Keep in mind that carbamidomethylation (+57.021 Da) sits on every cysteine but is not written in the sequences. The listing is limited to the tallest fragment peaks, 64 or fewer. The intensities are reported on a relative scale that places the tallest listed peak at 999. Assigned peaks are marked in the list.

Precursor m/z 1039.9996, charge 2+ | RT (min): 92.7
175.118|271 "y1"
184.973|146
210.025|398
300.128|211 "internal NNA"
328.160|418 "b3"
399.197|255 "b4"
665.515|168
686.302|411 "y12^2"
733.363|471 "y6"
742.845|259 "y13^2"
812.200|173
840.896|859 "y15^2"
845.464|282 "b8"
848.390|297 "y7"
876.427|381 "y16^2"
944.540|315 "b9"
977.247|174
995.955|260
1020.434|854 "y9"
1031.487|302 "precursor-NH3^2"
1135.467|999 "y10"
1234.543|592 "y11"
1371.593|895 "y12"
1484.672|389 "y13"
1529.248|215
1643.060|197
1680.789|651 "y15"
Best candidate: VNNAPVLHVN[Deamidated]GDDVEACVR (almost certain)
Mods: deamidation on N10 | Error: -0.2 ppm | Backbone bonds with an ion: 10 of 18 | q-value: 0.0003

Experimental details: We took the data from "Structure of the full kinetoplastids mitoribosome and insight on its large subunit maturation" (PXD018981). Organisms in this study: Leishmania tarentolae and Trypanosoma cruzi cruzi. The enzyme used for digestion was trypsin. Mass spectrometer used: Q Exactive.